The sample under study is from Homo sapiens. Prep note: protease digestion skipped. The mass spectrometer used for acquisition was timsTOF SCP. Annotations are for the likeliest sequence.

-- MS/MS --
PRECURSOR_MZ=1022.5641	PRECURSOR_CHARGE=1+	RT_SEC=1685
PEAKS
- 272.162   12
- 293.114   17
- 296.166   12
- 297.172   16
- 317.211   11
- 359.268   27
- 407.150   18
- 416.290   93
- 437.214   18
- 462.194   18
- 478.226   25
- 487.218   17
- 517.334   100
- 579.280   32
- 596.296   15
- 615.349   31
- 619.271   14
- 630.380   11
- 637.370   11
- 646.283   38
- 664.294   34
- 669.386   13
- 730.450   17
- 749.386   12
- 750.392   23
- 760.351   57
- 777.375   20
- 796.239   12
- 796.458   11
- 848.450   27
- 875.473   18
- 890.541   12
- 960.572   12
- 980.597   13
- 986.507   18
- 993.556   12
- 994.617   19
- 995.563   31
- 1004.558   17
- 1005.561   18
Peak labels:
y3: 359.27
y4: 416.29
y5: 517.33
y7: 730.45
b2: 293.11
b3: 407.15
b6: 664.29
b7: 777.38
b6-H2O: 646.28
b7-NH3: 760.35
a7: 749.39
parent-H2O: 1004.56
TGL internal: 272.16
parent-H2O isotope: 1005.56
Assignment: YENVTGLVK
Match probability: 0.99
Modified residues: none
Monoisotopic mass: 1021.5444 Da
Mass error: +12.1 ppm
Intensity explained: 51%
Bond coverage: 6 of 8
Taxon: Homo sapiens